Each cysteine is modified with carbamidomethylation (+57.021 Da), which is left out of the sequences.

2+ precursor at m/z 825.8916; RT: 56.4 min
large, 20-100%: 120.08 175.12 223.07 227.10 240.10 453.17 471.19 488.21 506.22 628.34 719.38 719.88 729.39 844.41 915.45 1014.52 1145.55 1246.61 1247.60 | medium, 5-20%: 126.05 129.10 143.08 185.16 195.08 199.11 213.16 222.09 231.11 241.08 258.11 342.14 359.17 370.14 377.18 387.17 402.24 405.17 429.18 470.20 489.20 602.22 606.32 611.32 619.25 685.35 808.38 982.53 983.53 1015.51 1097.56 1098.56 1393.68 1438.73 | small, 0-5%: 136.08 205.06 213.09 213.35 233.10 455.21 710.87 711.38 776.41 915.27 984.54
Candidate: [+42.0106]-QSFTMVADTPENLR (prob. 90%)
Mods: acetylation on the N-terminus
Chemical formula: C70H111N19O25S
Precursor mass error: -2.0 ppm
Backbone bonds with an ion: 10 of 13
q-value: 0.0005
Precursor neutral mass: 1649.769 Da
Residues whose order the peaks leave open: Q1-S2, P10-E11, N12-L13
Fragment ions:
729.39 y6
915.45 y8
1014.52 y9
240.10 b2-H2O
488.21 b4-H2O
1246.61 y11
844.41 y7
628.34 y5
1145.55 y10
120.08 imm. F
227.10 internal PE
175.12 y1
506.22 b4
258.11 b2
405.17 b3
489.20 b4-NH3
402.24 y3
143.08 a1
1393.68 y12
377.18 a3
619.25 b5-H2O
199.11 internal TP
387.17 b3-H2O
611.32 y5-NH3
241.08 b2-NH3
711.38 y6-H2O
233.10 internal TM

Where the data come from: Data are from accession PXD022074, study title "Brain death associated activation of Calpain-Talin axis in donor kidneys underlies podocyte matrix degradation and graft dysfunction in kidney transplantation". Taxon: Homo sapiens. Recorded for this sample: run type: fraction series; material: kidney cortex biopsy, pooled; fraction: gel slice 16. Digestion protease: trypsin. Spectra from Q Exactive HF.